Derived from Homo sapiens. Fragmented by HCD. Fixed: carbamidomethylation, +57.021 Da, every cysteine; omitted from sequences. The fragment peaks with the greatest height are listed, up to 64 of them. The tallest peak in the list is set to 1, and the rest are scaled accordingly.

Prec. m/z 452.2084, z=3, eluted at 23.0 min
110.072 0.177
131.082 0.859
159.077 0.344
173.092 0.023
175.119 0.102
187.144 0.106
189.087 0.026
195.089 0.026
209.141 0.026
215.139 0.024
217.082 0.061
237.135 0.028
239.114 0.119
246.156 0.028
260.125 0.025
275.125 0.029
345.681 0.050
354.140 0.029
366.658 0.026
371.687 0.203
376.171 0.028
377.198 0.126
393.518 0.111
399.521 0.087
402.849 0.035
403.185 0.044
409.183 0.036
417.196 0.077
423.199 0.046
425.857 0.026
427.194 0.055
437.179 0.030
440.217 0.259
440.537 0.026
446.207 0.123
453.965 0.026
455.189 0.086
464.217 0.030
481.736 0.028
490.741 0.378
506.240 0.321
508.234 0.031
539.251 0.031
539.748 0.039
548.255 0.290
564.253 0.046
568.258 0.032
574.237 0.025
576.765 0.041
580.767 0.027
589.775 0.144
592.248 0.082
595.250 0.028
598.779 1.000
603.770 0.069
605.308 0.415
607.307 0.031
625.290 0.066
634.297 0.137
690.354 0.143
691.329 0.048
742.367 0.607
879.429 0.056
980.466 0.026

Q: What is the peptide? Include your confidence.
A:
1. SATDTHHVEMAR - firm

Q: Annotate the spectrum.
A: immonium H 110.072, a2 131.082, b2 159.077, internal AT 173.092, y1 175.119, internal TD-CO 189.087, internal HV-CO 209.141, internal TD 217.082, internal HV 237.135, internal TH 239.114, y2 246.156, b3 260.125, internal HH 275.125, internal DTH 354.140, b7-H2O²⁺ 366.658, y6²⁺ 371.687, internal THH 376.171, y3 377.198, y10³⁺ 399.521, y11³⁺ 423.199, y7²⁺ 440.217, precursor-H2O³⁺ 446.207, internal TDTH 455.189, y8-H2O²⁺ 481.736, y8²⁺ 490.741, y4 506.240, y9-H2O²⁺ 539.251, y9-H2O²⁺ 13C 539.748, y9²⁺ 548.255, y10-H2O²⁺ 589.775, b6-H2O 595.250, y10²⁺ 598.779, y5 605.308, y11-H2O²⁺ 625.290, y11²⁺ 634.297, y6 742.367, y7 879.429, y8 980.466